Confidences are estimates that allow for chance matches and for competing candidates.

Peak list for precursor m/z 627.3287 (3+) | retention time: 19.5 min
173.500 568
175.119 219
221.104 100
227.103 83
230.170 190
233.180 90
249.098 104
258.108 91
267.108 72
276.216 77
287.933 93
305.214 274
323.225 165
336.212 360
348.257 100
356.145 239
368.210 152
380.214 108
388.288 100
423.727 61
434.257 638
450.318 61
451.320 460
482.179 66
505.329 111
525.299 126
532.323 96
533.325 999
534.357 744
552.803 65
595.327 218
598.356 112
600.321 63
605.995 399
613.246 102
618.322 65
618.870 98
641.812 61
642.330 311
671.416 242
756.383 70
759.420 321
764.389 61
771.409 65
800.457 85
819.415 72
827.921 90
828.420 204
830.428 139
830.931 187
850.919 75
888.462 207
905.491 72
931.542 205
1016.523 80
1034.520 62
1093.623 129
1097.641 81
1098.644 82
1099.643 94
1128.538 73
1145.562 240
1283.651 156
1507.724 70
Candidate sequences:
  (+304.21)-EVPEEQEHM(+15.99)K(+304.21) - 99%
Mods: a TMTpro tag on the N-terminus, oxidation on M9 and a TMTpro tag on K10
Molecular formula: C68[13C]14H132N16[15N]4O27S
Monoisotopic mass: 1878.9643 Da
Mass error: +0.0 ppm
Observed mass: 1878.964 Da
Fragment assignments: 305.214 whole tag; 336.212 y3-CH4SO++; 356.145 int. PEE; 368.210 y3++; 423.727 y4-H2O++; 434.257 b1; 451.320 y1; 505.329 a2; 533.325 b2; 534.357 y2-CH4SO; 598.356 y2; 605.995 p-CH4SO+++; 613.246 int. PEEQE; 641.812 b8++; 671.416 y3-CH4SO; 759.420 b4; 800.457 y4-CH4SO; 888.462 b5; 1016.523 b6; 1128.538 b7-NH3; 1145.562 b7; 1283.651 y8-CH4SO

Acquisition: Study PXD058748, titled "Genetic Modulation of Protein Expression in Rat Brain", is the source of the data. Sample source (organism): Rattus norvegicus. Recorded for this sample: material: whole brain. Proteolysis: trypsin. The peptide ions were fragmented by HCD; the mass spectrometer was Orbitrap Fusion.